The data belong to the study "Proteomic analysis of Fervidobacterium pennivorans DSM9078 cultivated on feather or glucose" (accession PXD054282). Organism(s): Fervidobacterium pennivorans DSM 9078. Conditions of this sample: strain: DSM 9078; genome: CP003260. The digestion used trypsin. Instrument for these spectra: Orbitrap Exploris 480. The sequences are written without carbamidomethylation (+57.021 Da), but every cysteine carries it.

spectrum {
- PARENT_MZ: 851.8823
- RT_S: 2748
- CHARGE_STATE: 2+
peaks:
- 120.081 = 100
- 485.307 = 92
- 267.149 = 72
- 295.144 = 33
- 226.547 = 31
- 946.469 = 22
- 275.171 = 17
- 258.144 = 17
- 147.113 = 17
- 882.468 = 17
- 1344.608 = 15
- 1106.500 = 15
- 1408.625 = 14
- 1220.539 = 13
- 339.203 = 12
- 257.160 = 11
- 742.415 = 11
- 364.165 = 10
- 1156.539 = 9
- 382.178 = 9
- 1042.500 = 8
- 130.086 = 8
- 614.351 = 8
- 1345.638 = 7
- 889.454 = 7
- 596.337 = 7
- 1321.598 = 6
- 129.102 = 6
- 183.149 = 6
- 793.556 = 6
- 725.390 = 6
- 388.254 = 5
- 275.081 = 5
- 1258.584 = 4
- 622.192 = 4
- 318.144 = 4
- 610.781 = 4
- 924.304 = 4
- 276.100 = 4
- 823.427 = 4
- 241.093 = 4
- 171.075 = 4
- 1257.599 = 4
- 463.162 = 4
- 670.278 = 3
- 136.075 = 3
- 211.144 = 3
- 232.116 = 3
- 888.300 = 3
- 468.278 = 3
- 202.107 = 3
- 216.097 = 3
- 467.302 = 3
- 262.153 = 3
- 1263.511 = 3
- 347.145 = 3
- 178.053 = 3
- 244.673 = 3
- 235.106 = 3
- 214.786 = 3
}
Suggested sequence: FFSTNCGM(+15.99)QEPLQK (confident)
Mods: oxidation on M8 | Theoretical neutral mass: 1701.7491 Da | Matched intensity: 83% | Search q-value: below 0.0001 | Protein: DUF3798 domain-containing protein (Ferpe_1690, H9UE05) | Protein positions: 223-236 | Specificity: one end was not made by the enzyme
Matched peaks: 147.113 y1 | 275.171 y2 | 388.254 y3 | 485.307 y4 | 614.351 y5 | 742.415 y6 | 889.454 y7 | 946.469 y8 | 1106.500 y9 | 1220.539 y10 | 610.781 y10^2 | 1321.598 y11 | 1408.625 y12 | 295.144 b2 | 382.178 b3 | 129.102 y1-18 | 130.086 y1-17 | 257.160 y2-18 | 258.144 y2-17 | 467.302 y4-18 | 468.278 y4-17 | 596.337 y5-18 | 725.390 y6-17 | 882.468 y8-64 | 1042.500 y9-64 | 1156.539 y10-64 | 1257.599 y11-64 | 364.165 b3-18 | 267.149 a2 | 183.149 int. PL-28 | 211.144 int. PL | 216.097 int. TN | 235.106 int. FS | 275.081 int. NC | 276.100 int. M(+15.99)Q | 339.203 int. PLQ | 463.162 int. STNC | 120.081 imm. F